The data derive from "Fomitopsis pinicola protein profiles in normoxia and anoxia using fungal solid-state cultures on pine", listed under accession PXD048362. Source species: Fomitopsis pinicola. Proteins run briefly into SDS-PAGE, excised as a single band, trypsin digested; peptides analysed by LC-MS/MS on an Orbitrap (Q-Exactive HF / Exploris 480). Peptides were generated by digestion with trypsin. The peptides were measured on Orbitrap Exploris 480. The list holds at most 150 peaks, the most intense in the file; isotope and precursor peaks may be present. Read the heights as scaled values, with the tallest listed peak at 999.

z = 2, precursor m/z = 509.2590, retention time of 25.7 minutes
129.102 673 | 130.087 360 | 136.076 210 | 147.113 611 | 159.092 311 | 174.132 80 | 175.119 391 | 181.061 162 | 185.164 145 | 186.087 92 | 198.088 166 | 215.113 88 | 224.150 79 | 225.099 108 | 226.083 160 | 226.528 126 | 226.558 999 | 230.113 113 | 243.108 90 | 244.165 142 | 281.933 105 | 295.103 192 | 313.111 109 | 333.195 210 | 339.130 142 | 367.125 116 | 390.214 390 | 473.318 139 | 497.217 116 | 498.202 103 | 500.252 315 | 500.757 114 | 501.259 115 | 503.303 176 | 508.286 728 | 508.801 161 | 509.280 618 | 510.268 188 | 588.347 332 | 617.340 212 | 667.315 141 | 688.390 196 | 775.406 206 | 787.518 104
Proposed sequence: QNSANIGWK
Certainty: 99%
Competing matches: none found
Calculated mass: 1016.5039 Da
Share of listed intensity explained: 47%
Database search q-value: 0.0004
Protein: Major facilitator superfamily (MFS) profile domain-containing protein (FOMPIDRAFT_1049619, S8E7C6)
Peak annotations:
129.102,y1-H2O+
130.087,y1-NH3+
147.113,y1+
159.092,W immonium
186.087,int. AN
215.113,a2+
225.099,b2-H2O+
226.083,b2-NH3+
243.108,b2+
313.111,b3-NH3+
333.195,y2+
390.214,y3+
497.217,b5-H2O+
498.202,b5-NH3+
500.252,prec-H2O++
500.757,prec-H2O++ M+1
501.259,prec-H2O++ M+2
503.303,y4+
617.340,y5+
667.315,b7-H2O+
688.390,y6+
775.406,y7+